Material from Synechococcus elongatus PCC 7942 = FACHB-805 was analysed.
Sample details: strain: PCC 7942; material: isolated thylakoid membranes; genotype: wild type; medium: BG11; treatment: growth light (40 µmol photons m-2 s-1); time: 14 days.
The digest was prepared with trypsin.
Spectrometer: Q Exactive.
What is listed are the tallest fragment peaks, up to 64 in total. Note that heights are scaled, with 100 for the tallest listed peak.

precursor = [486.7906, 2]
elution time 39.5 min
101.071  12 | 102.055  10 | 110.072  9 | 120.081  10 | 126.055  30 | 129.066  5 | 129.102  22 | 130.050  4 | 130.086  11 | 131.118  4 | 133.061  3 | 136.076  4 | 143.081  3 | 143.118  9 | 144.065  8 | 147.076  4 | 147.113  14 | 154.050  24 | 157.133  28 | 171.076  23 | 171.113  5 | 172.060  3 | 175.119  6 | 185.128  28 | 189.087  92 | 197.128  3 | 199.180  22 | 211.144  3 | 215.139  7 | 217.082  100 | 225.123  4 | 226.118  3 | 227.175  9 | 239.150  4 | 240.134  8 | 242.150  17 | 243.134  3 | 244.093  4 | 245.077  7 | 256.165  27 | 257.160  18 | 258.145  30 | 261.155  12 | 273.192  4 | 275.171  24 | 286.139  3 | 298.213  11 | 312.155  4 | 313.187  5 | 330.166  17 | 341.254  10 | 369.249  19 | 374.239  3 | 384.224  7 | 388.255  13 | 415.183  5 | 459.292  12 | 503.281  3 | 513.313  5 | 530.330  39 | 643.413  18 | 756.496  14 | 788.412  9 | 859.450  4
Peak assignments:
* 101.071 = Q immonium
* 102.055 = E immonium
* 129.102 = y1-H2O
* 130.086 = y1-NH3
* 143.081 = int. AA
* 147.113 = y1
* 157.133 = int. IA-CO
* 185.128 = int. IA
* 189.087 = a2
* 199.180 = int. LI-CO
* 215.139 = int. EL-CO
* 217.082 = b2
* 225.123 = int. EL-H2O
* 227.175 = int. LI
* 242.150 = int. IQ
* 243.134 = int. EL
* 256.165 = int. IAA
* 257.160 = y2-H2O
* 258.145 = y2-NH3
* 275.171 = y2
* 298.213 = int. LIA
* 312.155 = b3-H2O
* 313.187 = int. AIQ
* 330.166 = b3
* 369.249 = int. LIAA
* 384.224 = int. AAIQ
* 388.255 = y3
* 459.292 = y4
* 530.330 = y5
* 643.413 = y6
* 756.496 = y7
Sequence: SELIAAIQK (confidence 99%)
PTMs: none
Calculated monoisotopic mass: 971.5651 Da
Mass error: +1.5 ppm
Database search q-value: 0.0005
Order taken from the database: S1-E2